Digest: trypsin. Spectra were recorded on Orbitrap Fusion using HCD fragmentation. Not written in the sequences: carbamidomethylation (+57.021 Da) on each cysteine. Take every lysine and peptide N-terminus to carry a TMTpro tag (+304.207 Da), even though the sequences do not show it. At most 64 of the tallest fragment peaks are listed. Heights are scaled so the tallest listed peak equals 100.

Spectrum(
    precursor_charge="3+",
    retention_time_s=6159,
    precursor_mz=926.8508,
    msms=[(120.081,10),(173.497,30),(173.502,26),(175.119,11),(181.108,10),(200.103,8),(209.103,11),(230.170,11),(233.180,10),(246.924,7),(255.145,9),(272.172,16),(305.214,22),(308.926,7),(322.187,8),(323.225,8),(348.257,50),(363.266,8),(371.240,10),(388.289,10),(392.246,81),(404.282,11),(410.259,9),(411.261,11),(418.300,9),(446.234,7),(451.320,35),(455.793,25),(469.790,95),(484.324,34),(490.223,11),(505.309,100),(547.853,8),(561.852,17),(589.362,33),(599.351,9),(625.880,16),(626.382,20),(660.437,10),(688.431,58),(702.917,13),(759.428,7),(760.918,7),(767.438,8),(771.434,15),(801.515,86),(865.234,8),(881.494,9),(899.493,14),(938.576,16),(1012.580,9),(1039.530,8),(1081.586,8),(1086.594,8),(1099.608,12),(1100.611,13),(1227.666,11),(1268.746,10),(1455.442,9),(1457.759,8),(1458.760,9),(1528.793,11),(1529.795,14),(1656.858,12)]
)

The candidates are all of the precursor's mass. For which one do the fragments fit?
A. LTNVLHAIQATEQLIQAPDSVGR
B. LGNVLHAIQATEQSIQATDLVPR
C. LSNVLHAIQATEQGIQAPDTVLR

Candidate B. b and y ion matches: 2 for A, 22 for B and 5 for C.

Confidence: 0.99
Fragment annotation: y1 175.119, int HA-CO 181.108, int QA 200.103, int HA 209.103, y2-NH3 255.145, y2 272.172, whole tag 305.214, int LHA 322.187, y3 371.240, b1 418.300, b6²⁺ 469.790, y4 484.324, b7²⁺ 505.309, b8²⁺ 561.852, b3 589.362, y5 599.351, b9²⁺ 625.880, b9²⁺ iso1 626.382, a4 660.437, b4 688.431, b11-H2O²⁺ 702.917, b12-H2O²⁺ 767.438, y7 771.434, b5 801.515, y8 899.493, b6 938.576, y9 1012.580, y20-H2O²⁺ 1086.594, y10 1099.608, y10 iso1 1100.611, y11 1227.666, y13 1457.759, y13 iso1 1458.760, y14 1528.793, y14 iso1 1529.795, y15 1656.858